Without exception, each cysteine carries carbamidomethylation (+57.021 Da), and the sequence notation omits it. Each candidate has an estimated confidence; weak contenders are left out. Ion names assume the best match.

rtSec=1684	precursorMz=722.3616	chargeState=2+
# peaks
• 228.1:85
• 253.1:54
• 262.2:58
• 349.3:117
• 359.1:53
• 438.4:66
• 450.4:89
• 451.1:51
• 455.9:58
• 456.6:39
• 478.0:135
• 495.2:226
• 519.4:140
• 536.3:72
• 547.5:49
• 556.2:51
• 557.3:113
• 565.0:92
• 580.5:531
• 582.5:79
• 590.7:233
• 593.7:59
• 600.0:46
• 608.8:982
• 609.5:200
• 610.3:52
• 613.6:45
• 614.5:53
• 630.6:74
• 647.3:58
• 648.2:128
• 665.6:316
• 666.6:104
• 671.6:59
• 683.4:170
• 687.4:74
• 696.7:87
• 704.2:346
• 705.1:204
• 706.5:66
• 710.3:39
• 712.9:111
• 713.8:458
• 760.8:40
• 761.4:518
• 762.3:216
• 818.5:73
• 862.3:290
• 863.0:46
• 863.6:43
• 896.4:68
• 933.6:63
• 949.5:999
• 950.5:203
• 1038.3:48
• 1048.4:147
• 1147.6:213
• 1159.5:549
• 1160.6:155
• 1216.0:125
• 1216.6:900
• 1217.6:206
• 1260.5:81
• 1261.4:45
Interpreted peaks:
349.3	y3
761.4	y7
862.3	y8
949.5	y9
1159.5	y11
580.5	y11(2+)
1216.6	y12
608.8	y12(2+)
665.6	y13(2+)
228.1	b2
495.2	b5
582.5	b6
683.4	b7
647.3	y6-NH3
713.8	precursor-H2O(2+)
950.5	y9 13C
1160.6	y11 13C
1217.6	y12 13C
Putative peptide: NIGPISTPEADMAK
Posterior probability: 99%
Modifications: none; Precursor mass error: +0.8 ppm; Bond coverage: 7 of 13; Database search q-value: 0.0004; Residues whose order the peaks leave open: P4-I5, P8-D11, M12-K14

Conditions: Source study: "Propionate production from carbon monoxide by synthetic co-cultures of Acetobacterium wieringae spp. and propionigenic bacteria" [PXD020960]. Species listed for the study: Acetobacterium wieringae and Anaerotignum neopropionicum DSM 3847. Sample conditions: strain: Acetobacterium wieringae strain JM + Anaerotignum neopropionicum DSM 3847; material: cell pellet; treatment: carbon monoxide with 20 mM acetate; medium: basal medium with 1 mM formate, 0.1 g/L yeast extract, 20 mM acetate, CO/N2/CO2 (50:30:20) headspace; time: day 15; extract: SDS lysate, in-gel trypsin digest; fraction: gel slice 1. Digest: trypsin. Instrument: LTQ Orbitrap (fragmentation by CID). Fragment m/z values are accurate only to about 0.5.